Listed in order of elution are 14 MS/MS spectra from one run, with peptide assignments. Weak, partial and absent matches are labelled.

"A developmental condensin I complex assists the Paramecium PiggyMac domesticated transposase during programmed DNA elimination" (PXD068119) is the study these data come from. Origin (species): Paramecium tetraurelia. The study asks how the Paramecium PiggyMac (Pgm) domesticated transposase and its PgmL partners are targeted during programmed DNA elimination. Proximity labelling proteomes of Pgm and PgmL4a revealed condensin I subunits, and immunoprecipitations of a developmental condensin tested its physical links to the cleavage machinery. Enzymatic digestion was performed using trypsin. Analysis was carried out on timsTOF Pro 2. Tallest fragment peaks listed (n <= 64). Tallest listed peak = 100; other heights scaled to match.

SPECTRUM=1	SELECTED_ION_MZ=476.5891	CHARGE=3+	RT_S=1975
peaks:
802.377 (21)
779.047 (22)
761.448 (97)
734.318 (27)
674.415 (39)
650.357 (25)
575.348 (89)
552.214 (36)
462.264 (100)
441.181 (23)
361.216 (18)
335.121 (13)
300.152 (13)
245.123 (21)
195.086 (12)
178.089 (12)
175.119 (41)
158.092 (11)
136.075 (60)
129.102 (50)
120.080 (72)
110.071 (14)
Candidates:
1) GHDNQISVITVSR isolated at M+2	99%
Modifications: none | Molecular formula: C59H100N20O21 | Order not fixed by the main ion series: G1-H2, D3-Q5, V11-S12
Peak assignments: 175.119 is y_1, 361.216 is y_3, 462.264 is y_4, 575.348 is y_5, 674.415 is y_6, 761.448 is y_7, 195.086 is b_2, 552.214 is b_5, 158.092 is y_1-NH3, 245.123 is y_2-NH3, 734.318 is b_7-H2O, 110.071 is immonium H

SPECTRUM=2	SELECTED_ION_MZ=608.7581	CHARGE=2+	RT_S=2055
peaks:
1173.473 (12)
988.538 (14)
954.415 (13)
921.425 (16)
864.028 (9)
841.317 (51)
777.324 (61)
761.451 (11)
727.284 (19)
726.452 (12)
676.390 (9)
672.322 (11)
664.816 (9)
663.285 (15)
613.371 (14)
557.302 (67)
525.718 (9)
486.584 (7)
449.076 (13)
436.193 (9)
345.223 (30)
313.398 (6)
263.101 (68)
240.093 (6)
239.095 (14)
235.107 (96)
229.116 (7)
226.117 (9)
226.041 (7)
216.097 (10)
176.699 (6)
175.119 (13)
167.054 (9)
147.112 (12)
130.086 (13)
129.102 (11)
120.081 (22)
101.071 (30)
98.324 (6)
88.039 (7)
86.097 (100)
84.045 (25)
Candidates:
1) DFLNQM[Dioxidation]NM[Oxidation]R	90%
Modifications: dioxidation on M6 and oxidation on M8 | Molecular formula: C48H77N15O18S2 | Error: +0.3 ppm | Protein's organism: Paramecium tetraurelia | Order not fixed by the main ion series: D1-F2, Q5-M6, N7-M8
Peak assignments: 175.119 is y_1, 436.193 is y_3, 727.284 is y_5, 841.317 is y_6, 954.415 is y_7, 263.101 is b_2, 663.285 is y_5-CH4SO, 777.324 is y_6-CH4SO, 88.039 is a_1, 235.107 is a_2, 84.045 is immonium Q-NH3, 86.097 is immonium L/I, 101.071 is immonium Q, 120.081 is immonium F

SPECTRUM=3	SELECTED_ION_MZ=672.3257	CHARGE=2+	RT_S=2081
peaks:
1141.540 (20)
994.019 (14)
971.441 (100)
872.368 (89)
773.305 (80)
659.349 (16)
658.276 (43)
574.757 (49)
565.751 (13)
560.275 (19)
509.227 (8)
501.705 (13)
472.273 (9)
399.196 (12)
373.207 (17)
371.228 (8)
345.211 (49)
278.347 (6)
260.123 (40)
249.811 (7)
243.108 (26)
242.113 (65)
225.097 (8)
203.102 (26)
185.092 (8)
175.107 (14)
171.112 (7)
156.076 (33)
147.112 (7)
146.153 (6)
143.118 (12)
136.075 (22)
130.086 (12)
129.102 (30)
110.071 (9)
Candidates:
1) TTGIVVDSGDGVSH	99%
Modifications: none | Molecular formula: C55H90N16O23 | Error: +0.3 ppm | Termini: one end was not made by the enzyme | Order not fixed by the main ion series: S8-D10, G11-V12
Peak assignments: 156.076 is y_1, 243.108 is y_2, 399.196 is y_4, 658.276 is y_7, 773.305 is y_8, 872.368 is y_9, 971.441 is y_10, 1141.540 is y_12, 203.102 is b_2, 260.123 is b_3, 373.207 is b_4, 472.273 is b_5, 225.097 is y_2-H2O, 185.092 is b_2-H2O, 242.113 is b_3-H2O, 175.107 is a_2, 345.211 is a_4, 143.118 is int GI-CO, 171.112 is int GI, 371.228 is int TGIV, 110.071 is immonium H

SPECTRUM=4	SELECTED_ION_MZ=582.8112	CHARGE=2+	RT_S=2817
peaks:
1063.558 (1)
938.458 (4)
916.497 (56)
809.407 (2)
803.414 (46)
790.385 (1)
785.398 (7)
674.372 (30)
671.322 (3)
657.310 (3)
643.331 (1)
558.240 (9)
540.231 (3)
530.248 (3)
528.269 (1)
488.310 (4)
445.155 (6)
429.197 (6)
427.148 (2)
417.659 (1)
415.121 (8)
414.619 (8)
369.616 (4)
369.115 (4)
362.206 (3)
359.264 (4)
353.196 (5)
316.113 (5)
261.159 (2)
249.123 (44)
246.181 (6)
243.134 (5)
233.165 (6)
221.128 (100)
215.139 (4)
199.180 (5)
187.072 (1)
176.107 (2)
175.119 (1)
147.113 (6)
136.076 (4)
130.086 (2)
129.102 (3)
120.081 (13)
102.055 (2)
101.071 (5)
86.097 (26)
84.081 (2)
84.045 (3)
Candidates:
1) TFIEGEEIVK	99%
Modifications: none | Molecular formula: C53H85N11O18 | Error: +0.4 ppm | Protein's organism: Paramecium tetraurelia | Termini: one end was not made by the enzyme | Order not fixed by the main ion series: G5-E6
Peak assignments: 147.113 is y_1, 246.181 is y_2, 359.264 is y_3, 488.310 is y_4, 674.372 is y_6, 803.414 is y_7, 916.497 is y_8, 1063.558 is y_9, 249.123 is b_2, 362.206 is b_3, 129.102 is y_1-H2O, 130.086 is y_1-NH3, 785.398 is y_7-H2O, 221.128 is a_2, 187.072 is int EG, 215.139 is int IE-CO, 233.165 is int FI-CO, 243.134 is int IE, 261.159 is int FI, 316.113 is int EGE, 429.197 is int IEGE, 445.155 is int EGEE, 84.045 is immonium E-H2O, 84.081 is immonium K-NH3, 86.097 is immonium L/I, 102.055 is immonium E, 120.081 is immonium F

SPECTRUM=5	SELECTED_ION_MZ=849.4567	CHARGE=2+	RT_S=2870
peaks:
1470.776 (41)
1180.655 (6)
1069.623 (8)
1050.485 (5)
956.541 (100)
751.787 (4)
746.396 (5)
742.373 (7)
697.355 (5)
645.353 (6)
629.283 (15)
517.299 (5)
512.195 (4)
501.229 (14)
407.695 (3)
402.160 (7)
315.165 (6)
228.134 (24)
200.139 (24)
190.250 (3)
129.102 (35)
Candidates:
1) [Carbamidomethyl]-VASGEQLPLTQEQIK	70%
2) something unlisted	30%
Peak assignments: 517.299 is y_4, 645.353 is y_5, 746.396 is y_6, 956.541 is y_8, 1069.623 is y_9, 1470.776 is y_13, 228.134 is b_2, 315.165 is b_3, 501.229 is b_5, 629.283 is b_6, 742.373 is b_7, 1180.655 is y_10-NH3, 129.102 is a_1, 200.139 is a_2, 402.160 is int SGEQ, 697.355 is int PLTQEQ

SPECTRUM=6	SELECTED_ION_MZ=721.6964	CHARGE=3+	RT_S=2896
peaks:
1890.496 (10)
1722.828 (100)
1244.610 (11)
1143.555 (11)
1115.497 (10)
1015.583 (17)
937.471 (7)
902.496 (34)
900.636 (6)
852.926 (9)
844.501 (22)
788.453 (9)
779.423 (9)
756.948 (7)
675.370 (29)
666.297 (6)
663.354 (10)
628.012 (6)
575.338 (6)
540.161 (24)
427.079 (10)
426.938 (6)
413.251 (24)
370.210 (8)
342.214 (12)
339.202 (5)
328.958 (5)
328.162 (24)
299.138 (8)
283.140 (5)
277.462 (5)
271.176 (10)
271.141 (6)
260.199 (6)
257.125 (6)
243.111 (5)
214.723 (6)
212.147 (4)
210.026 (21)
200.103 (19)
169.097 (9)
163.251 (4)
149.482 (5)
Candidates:
1) AAGAGIPAFYTH[Carbamidomethyl]TGTDTVVEK	20%
2) AAGAGIPAFYTHTGTD[Carbamidomethyl]TVVEK	15%
3) something unlisted	65%
Peak assignments (top candidate): 575.338 is y_5, 1143.555 is y_10, 1244.610 is y_11, 1722.828 is y_15, 200.103 is b_3, 271.141 is b_4, 328.162 is b_5, 852.926 is y_15-H2O^2, 257.125 is int AGAG, 339.202 is int AGIP

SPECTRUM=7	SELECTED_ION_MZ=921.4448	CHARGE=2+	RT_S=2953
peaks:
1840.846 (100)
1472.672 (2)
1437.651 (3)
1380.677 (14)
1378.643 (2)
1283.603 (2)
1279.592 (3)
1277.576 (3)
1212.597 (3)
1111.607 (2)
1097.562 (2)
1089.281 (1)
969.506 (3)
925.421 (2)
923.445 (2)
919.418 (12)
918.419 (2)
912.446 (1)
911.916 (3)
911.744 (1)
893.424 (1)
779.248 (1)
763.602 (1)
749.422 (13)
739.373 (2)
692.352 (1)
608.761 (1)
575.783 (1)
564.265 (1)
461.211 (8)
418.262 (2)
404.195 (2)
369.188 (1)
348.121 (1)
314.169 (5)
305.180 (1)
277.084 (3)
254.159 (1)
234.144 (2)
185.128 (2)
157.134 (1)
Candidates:
1) LAEM[Oxidation]PADQGYPAYLASK isolated at M+1	99%
Modifications: oxidation on M4 | Molecular formula: C82H125N19O27S | Order not fixed by the main ion series: L1-A2, G9-Y10, P11-Y13, S16-K17
Peak assignments: 234.144 is y_2, 305.180 is y_3, 418.262 is y_4, 749.422 is y_7, 969.506 is y_9, 1097.562 is y_10, 1212.597 is y_11, 1283.603 is y_12, 1380.677 is y_13, 185.128 is b_2, 314.169 is b_3, 461.211 is b_4, 157.134 is a_2, 912.446 is p-NH3^2, 348.121 is int AEM[Oxidation]

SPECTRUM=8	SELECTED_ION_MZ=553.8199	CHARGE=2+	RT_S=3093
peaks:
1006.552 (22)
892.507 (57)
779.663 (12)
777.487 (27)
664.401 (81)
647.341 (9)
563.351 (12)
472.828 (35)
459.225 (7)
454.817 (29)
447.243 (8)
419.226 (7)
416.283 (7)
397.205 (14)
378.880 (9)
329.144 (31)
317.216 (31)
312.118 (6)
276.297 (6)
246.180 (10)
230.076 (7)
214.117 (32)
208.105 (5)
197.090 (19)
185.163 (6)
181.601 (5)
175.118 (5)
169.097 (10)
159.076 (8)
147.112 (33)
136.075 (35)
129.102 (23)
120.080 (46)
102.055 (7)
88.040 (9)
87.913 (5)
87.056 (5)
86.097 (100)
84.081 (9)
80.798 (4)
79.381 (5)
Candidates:
1) VNDLTFVAVK isolated at M+1	99%
Modifications: none | Molecular formula: C51H84N12O15 | Protein's organism: Paramecium tetraurelia | Order not fixed by the main ion series: none
Peak assignments: 147.112 is y_1, 246.180 is y_2, 317.216 is y_3, 416.283 is y_4, 563.351 is y_5, 664.401 is y_6, 777.487 is y_7, 892.507 is y_8, 1006.552 is y_9, 214.117 is b_2, 329.144 is b_3, 129.102 is y_1-H2O, 197.090 is b_2-NH3, 312.118 is b_3-NH3, 230.076 is int ND, 419.226 is int TFVA, 84.081 is immonium K-NH3, 86.097 is immonium L/I, 87.056 is immonium N, 88.040 is immonium D, 120.080 is immonium F

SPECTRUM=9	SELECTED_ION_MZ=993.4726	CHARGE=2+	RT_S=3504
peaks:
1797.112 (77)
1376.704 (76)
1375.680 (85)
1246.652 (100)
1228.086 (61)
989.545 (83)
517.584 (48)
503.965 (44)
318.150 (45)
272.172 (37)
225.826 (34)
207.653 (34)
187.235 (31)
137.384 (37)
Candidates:
1) AVM[Oxidation]EYEEQEVVQYVPR isolated at M+1	90%
Modifications: oxidation on M3 | Molecular formula: C87H133N21O30S | Order not fixed by the main ion series: A1-M3, E4-Y5, E7-Q8, E9-V14, P15-R16
Peak assignments: 272.172 is y_2, 989.545 is y_8, 1246.652 is y_10, 1375.680 is y_11, 318.150 is b_3

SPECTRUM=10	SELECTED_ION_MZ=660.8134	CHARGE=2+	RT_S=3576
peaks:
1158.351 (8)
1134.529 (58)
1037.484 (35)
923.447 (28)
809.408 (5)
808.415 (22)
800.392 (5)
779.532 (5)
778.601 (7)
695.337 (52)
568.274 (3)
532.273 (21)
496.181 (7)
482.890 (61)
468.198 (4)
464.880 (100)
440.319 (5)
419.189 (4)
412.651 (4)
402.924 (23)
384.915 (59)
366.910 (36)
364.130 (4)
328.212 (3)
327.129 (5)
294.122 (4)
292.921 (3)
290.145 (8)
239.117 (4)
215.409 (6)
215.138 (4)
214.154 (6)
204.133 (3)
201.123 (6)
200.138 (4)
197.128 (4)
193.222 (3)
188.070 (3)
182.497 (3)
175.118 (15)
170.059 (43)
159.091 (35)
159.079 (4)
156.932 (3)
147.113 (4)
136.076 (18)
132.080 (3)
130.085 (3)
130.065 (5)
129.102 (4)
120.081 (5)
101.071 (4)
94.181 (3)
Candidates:
1) WPNDLYLQ[Deamidated]DR	99%
Modifications: deamidation on Q8 | Molecular formula: C60H85N15O19 | Error: -1.8 ppm | Protein's organism: Escherichia coli | Order not fixed by the main ion series: none
Peak assignments: 175.118 is y_1, 290.145 is y_2, 419.189 is y_3, 532.273 is y_4, 695.337 is y_5, 808.415 is y_6, 923.447 is y_7, 1037.484 is y_8, 1134.529 is y_9, 496.181 is b_4-NH3, 327.129 is int PND, 136.076 is immonium Y, 159.091 is immonium W

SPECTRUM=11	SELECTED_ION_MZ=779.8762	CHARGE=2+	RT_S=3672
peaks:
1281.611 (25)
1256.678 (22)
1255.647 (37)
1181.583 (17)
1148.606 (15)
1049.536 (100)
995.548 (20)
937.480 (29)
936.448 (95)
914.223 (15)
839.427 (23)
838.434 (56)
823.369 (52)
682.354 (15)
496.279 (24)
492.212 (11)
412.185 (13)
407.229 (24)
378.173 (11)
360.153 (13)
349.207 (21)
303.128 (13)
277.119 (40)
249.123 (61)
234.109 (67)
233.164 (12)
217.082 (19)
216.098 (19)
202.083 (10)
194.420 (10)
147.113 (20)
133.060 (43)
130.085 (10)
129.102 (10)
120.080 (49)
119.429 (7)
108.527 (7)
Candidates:
1) EFTDQVDQVFTTK isolated at M+1	99%
Modifications: none | Molecular formula: C69H104N16O25 | Order not fixed by the main ion series: E1-F2, D4-V6, D7-V9
Peak assignments: 147.113 is y_1, 349.207 is y_3, 496.279 is y_4, 838.434 is y_7, 1281.611 is y_11, 277.119 is b_2, 378.173 is b_3, 129.102 is y_1-H2O, 130.085 is y_1-NH3, 360.153 is b_3-H2O, 249.123 is a_2, 492.212 is int FTDQ, 120.080 is immonium F

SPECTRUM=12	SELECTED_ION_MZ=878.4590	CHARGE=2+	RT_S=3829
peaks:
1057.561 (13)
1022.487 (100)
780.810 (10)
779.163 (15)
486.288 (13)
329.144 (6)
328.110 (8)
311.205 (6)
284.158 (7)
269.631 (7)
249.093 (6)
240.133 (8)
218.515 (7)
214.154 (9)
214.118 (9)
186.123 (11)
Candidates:
1) NVDQLQTVIEEPELK isolated at M+1	55%
2) NVDQLQ[Deamidated]TVIEEPELK	10%
3) NVDQ[Deamidated]LQTVIEEPELK	10%
4) something unlisted	25%
Peak assignments (top candidate): 486.288 is y_4, 1057.561 is y_9, 214.118 is b_2, 329.144 is b_3, 186.123 is a_2

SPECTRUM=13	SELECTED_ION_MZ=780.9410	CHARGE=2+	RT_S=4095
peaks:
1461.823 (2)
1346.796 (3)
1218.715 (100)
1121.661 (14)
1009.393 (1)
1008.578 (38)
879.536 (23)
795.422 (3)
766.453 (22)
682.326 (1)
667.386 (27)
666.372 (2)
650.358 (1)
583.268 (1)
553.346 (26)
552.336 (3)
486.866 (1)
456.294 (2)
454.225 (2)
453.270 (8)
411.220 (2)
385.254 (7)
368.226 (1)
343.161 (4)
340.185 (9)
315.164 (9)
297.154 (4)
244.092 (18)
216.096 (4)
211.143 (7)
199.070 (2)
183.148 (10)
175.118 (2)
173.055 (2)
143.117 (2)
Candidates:
1) VN[Deamidated]GAPIELVNPAPLR	98%
Modifications: deamidation on N2 | Molecular formula: C70H117N19O21 | Error: +0.2 ppm | Order not fixed by the main ion series: V1-A4, P13-L14
Peak assignments: 175.118 is y_1, 385.254 is y_3, 456.294 is y_4, 553.346 is y_5, 667.386 is y_6, 766.453 is y_7, 879.536 is y_8, 1008.578 is y_9, 1121.661 is y_10, 1218.715 is y_11, 343.161 is b_4, 795.422 is b_8, 368.226 is y_3-NH3, 650.358 is y_6-NH3, 552.336 is y_10-H2O^2, 315.164 is a_4, 173.055 is int N[Deamidated]G, 183.148 is int PI-CO, 211.143 is int PI, 244.092 is int N[Deamidated]GA, 340.185 is int PIE, 411.220 is int APIE, 453.270 is int PIEL

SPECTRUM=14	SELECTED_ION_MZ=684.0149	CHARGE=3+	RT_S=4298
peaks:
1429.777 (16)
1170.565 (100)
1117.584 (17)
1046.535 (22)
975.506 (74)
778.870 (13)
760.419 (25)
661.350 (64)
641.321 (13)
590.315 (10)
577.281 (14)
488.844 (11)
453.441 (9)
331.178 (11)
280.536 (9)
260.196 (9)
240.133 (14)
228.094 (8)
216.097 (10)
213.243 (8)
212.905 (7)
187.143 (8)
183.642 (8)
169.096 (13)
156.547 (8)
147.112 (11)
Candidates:
1) AADGALAAYQAASQVANSELK isolated at M+1	90%
Modifications: none | Molecular formula: C87H141N25O32 | Protein's organism: Paramecium tetraurelia | Order not fixed by the main ion series: A1-A8, Y9-Q10, S13-Q14, N17-E19
Peak assignments: 147.112 is y_1, 260.196 is y_2, 590.315 is y_5, 661.350 is y_6, 331.178 is y_6^2, 760.419 is y_7, 975.506 is y_9, 1046.535 is y_10, 1117.584 is y_11, 641.321 is b_8, 216.097 is int SQ